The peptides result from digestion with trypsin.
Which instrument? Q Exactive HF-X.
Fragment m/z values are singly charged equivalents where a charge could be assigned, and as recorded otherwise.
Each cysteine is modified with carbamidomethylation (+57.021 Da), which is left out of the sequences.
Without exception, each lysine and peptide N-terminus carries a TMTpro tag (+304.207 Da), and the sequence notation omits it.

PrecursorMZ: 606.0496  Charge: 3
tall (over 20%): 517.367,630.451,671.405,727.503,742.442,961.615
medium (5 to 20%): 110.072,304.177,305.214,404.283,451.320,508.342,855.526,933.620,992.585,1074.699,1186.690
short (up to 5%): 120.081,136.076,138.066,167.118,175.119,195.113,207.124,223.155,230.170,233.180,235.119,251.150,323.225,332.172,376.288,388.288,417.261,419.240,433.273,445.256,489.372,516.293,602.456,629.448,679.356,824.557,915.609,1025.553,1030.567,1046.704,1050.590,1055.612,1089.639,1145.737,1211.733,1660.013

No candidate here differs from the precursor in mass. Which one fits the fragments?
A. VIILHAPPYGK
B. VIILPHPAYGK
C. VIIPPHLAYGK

Option: C; peptide: VIIPPHLAYGK.

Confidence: 99%
Explained peaks: y1+ 451.32, y2+ 508.34, y3+ 671.41, y4+ 742.44, y5+ 855.53, y6+ 992.59, y7+ 1089.64, y8+ 1186.69, b1+ 404.28, b2+ 517.37, b3+ 630.45, b4+ 727.50, b5+ 824.56, b6+ 961.62, b7+ 1074.70, b8+ 1145.74, a1+ 376.29, a2+ 489.37, a3+ 602.46, a6+ 933.62, a7+ 1046.70, PP-CO internal 167.12, PP internal 195.11, PH-CO internal 207.12, HL-CO internal 223.16, PH internal 235.12, HL internal 251.15, PPH internal 332.17, PHLA internal 419.24, IPPH internal 445.26, PPHLA internal 516.29, PPHLAY internal 679.36, Imm-H 110.07, Imm-Y 136.08, tag ion 305.21